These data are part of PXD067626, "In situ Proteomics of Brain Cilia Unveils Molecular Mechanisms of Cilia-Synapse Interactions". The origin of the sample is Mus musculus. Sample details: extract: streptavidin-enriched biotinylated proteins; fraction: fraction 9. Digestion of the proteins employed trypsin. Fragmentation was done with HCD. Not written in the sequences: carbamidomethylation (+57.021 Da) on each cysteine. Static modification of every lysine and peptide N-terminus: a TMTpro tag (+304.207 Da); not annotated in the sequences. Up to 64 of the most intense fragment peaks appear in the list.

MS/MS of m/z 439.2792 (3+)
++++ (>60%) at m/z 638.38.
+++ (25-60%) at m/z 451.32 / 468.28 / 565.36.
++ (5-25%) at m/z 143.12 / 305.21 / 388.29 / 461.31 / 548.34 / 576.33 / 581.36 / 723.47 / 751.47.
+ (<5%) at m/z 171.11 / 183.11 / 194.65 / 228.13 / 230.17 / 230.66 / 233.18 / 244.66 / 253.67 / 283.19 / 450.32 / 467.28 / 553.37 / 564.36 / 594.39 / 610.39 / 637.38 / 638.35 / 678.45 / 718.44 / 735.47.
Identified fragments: 451.32 (y1), 678.45 (y4), 735.47 (y5), 468.28 (b1), 581.36 (b2), 638.38 (b3), 718.44 (y5-NH3), 553.37 (a2), 610.39 (a3), 143.12 (int IG-CO), 171.11 (int IG), 228.13 (int IGG), 305.21 (whole tag)
Best hit: YIGGVAK
Confidence in the match: 90%
Formula: C49[13C]14H104N10[15N]4O15; Intensity explained: 64%; Cleavages seen: 4 of 6; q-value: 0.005; Protein: Neurexin-1 (Nrxn1, Q9CS84); Organism: Mus musculus; Neutral mass: 1314.816 Da; Termini: one end was not made by the enzyme; Order taken from the database: G4-A6